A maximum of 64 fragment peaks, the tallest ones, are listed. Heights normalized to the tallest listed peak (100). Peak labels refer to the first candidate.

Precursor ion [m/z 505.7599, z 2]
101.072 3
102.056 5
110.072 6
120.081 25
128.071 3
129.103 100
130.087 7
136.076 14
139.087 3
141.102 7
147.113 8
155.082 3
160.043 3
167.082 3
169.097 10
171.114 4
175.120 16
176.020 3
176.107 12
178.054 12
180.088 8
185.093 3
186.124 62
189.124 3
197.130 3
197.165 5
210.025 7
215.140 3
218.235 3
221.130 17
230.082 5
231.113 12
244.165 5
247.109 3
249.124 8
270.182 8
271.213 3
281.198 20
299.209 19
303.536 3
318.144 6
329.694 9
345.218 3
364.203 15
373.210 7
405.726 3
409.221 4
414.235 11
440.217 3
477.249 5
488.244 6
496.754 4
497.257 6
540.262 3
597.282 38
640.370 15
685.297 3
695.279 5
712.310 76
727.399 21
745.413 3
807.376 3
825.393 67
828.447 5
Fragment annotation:
175.12  y1 +R
409.22  y3 +SF
540.26  y4 +M
597.28  y5 +G
712.31  y6 +N[Deamidated]
825.39  y7 +L
477.25  y8 2+ +K
186.12  b2 +GK
299.21  b3 +L
414.24  b4 +N[Deamidated]
695.28  y6-NH3
807.38  y7-H2O
169.10  b2-NH3
281.20  b3-H2O
271.21  a3
496.75  prec-H2O 2+
120.08  immonium F
Interpretation: GKLN[Deamidated]GMSFR (confident, 99%)
PTMs: deamidation on N4 | Chemical formula: C43H71N13O13S | Intensity explained: 48% | Bond coverage: 7 of 8 | Protein match: Glyceraldehyde-3-phosphate dehydrogenase (gap, A0ABT6TRD7) | Location: 225-233 | Stretches of unproven order: S7-F8

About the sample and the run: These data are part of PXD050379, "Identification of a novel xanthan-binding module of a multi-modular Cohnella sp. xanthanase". The sample was obtained from Cohnella sp. A xanthan-degrading Cohnella sp. isolate from spoiled food thickener was grown on LB, glucose mineral medium or xanthan mineral medium. Culture supernatant secretomes (three biological replicates per medium) were compared by label-free proteomics to find xanthan-induced enzymes, leading to the xanthanase CspXan9 and its novel CBM66 xanthan-binding module. Proteins were proteolysed with trypsin. These are HCD spectra acquired on Q Exactive HF.